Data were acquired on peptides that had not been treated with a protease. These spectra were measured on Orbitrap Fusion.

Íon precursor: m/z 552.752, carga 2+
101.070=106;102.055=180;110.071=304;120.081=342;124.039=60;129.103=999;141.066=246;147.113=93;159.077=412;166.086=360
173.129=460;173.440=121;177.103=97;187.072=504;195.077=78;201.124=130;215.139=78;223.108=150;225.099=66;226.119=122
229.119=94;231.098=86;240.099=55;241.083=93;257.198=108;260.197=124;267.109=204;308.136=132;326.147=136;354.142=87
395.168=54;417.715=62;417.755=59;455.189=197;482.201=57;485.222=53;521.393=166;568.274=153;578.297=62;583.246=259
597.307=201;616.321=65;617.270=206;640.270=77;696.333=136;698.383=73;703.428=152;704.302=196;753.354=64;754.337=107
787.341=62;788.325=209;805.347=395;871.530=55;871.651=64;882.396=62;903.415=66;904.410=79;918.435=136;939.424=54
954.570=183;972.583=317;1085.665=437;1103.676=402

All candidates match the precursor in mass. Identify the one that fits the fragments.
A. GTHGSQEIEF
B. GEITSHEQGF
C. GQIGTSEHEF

Candidate B: GEITSHEQGF.

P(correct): 99%
Marked peaks: imm Q (101.070), imm E (102.055), imm H (110.071), imm F (120.081), a2 (159.077), y1 (166.086), b2 (187.072), y2 (223.108), TSH-H2O internal (308.136), TSH internal (326.147), SHE internal (354.142), HEQ internal (395.168), TSHE internal (455.189), SHEQ internal (482.201), y5 (617.270), y6 (704.302), b7 (754.337), y7-H2O (787.341), y7-NH3 (788.325), y7 (805.347), b8 (882.396), y8 (918.435), b9 (939.424)